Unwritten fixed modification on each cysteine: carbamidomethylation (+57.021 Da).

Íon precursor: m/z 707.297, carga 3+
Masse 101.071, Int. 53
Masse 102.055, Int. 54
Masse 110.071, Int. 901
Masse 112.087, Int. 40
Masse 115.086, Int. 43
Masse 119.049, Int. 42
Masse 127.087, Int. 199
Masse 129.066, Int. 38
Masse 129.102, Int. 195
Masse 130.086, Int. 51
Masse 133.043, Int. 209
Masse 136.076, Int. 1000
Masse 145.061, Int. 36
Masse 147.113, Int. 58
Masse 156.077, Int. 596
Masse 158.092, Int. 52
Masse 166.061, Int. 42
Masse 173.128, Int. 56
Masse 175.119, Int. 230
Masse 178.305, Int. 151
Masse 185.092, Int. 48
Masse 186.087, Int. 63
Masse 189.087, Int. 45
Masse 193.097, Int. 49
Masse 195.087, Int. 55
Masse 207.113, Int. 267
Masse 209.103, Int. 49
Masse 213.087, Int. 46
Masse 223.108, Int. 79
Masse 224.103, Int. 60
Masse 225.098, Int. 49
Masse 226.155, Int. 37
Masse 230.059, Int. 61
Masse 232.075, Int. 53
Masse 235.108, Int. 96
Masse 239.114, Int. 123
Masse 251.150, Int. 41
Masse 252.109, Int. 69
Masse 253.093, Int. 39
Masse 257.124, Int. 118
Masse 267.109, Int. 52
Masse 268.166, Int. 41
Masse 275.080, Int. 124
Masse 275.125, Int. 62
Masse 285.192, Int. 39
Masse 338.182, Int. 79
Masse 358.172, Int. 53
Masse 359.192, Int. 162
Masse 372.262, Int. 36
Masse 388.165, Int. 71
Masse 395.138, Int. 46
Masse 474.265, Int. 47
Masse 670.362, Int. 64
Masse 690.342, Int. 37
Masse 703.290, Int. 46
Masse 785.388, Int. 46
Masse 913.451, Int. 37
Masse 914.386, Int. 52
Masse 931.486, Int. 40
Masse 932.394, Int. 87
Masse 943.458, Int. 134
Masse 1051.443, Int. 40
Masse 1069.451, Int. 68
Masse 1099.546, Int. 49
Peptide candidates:
1) YACNLYEHHTQSEETTH (99%)
Formula: C89H126N26O33S
Calculated monoisotopic mass: 2118.8701 Da
Backbone bonds with an ion: 8 of 16
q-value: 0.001
Protein's organism: Scylla paramamosain
Residues whose order the peaks leave open: Y1-A2, N4-H8, T10-Q11, S12-E14
Peak identities: 101.071 = imm. Q, 102.055 = imm. E, 110.071 = imm. H, 129.066 = y_2(2+), 133.043 = imm. C(cam), 136.076 = imm. Y, 156.077 = y_1, 207.113 = a_2, 232.075 = int(AC), 235.108 = b_2, 239.114 = y_2-H2O, 257.124 = y_2, 267.109 = int(EH), 275.080 = int(CN), 275.125 = int(HH), 358.172 = y_3, 388.165 = int(CNL), 395.138 = b_3, 703.290 = y_6, 932.394 = y_8, 1069.451 = y_9

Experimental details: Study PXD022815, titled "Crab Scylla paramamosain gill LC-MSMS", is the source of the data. The specimen is from Scylla paramamosain. Peptides were generated by digestion with trypsin. Data were collected with HCD fragmentation on Orbitrap Fusion Lumos.